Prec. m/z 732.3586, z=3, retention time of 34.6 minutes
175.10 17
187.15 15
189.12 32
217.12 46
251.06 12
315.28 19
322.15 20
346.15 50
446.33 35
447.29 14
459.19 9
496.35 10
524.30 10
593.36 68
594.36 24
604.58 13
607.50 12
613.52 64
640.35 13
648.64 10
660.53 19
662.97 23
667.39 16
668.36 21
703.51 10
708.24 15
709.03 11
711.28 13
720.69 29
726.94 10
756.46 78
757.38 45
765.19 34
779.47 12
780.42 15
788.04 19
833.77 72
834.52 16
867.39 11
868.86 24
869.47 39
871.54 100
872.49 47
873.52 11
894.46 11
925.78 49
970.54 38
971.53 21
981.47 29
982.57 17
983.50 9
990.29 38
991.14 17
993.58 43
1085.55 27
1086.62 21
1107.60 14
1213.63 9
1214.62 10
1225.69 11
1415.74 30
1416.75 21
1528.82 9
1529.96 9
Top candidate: SEELAHLSDKDVDYFSALR
Assignment confidence: almost certain
Other candidates: -
Theoretical neutral mass: 2194.0542 Da | Precursor mass error: -0.1 ppm | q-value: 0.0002 | Observed mass: 2194.054 Da
Peak assignments:
y1 175.10
y4 446.33
y5 593.36
y6 756.46
y7 871.54
y8 970.54
y9 1085.55
y10 1213.63
y10++ 607.50
y12 1415.74
y12++ 708.24
y13 1528.82
y13++ 765.19
y14++ 833.77
y15++ 868.86
y16++ 925.78
y17++ 990.29
y17+++ 660.53
y18+++ 703.51
b2 217.12
b3 346.15
b4 459.19
b6 667.39
b7 780.42
b8 867.39
b11 1225.69
b11++ 613.52
b12++ 662.97
b13++ 720.69
a2 189.12
y4 isotope 447.29
y5 isotope 594.36
y6 isotope 757.38
y7 isotope 872.49
y8 isotope 971.53
y9 isotope 1086.62
y12 isotope 1416.75
y13 isotope 1529.96

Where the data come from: Recorded for this sample: organism: enrichment culture (Acetobacterium wieringae and Comamonas sp.); material: cells; medium: H2/bicarbonate minimal medium; treatment: isoprene; time: 10 days. The proteins were cleaved with trypsin. These are HCD spectra acquired on Orbitrap Fusion Lumos. Fragments were measured at unit resolution, so match them within 0.5 m/z.